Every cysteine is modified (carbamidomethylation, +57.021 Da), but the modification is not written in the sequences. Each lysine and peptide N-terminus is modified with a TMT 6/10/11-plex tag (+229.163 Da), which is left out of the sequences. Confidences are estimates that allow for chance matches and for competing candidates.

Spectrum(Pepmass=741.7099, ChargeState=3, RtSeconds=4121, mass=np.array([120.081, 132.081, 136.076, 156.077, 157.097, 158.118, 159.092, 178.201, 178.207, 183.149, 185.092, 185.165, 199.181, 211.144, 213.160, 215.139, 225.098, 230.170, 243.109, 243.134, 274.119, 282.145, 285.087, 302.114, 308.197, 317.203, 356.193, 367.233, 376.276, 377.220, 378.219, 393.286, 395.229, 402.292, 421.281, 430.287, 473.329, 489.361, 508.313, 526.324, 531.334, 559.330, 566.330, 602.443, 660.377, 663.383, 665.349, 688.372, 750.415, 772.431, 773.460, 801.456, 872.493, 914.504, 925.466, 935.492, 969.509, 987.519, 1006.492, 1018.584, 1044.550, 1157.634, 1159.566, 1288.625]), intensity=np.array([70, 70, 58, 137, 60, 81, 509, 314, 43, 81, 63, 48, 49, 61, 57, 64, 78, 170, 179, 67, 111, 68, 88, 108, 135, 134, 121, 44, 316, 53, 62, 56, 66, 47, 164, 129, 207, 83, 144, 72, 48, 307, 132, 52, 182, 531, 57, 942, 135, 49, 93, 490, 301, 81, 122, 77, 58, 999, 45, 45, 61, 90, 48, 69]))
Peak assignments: 156.077 is y1; 157.097 is int SP-CO; 159.092 is imm(W); 183.149 is int PI-CO; 185.092 is int SP; 211.144 is int PI; 215.139 is int IE-CO; 225.098 is y2-H2O; 230.170 is whole tag; 243.109 is y2; 243.134 is int IE; 274.119 is int DW-CO; 282.145 is int SPP; 302.114 is int DW; 308.197 is int PPI; 317.203 is b1; 356.193 is y3; 395.229 is int SPPI; 402.292 is a2; 421.281 is int PPII; 430.287 is b2; 508.313 is int PPIIS; 531.334 is a3; 559.330 is b3; 566.330 is y5; 660.377 is a4; 663.383 is y6; 688.372 is b4; 750.415 is y7; 773.460 is a5; 801.456 is b5; 872.493 is b6; 935.492 is y9; 969.509 is b7-H2O; 987.519 is b7; 1288.625 is b9
Putative peptide: SIEELADWDGQSPPIISH
Estimated probability: 99%
Modified residues: only the fixed ones
Formula: C96[13C]4H152N23[15N]O33
Precursor error: +0.9 ppm
Residues whose order the peaks leave open: W8-D9, G10-Q11, P14-I15

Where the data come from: The sample originates from Mus musculus. Recorded for this sample: run type: fraction series; material: liver; genotype: Hlcs floxed; time: 24 h fasted; tmt mix: eGFP-injected control and iCre-injected Hlcs liver knockout; fraction: 15. Enzyme: trypsin. The measurements used Orbitrap Fusion Lumos as the mass spectrometer and HCD for fragmentation.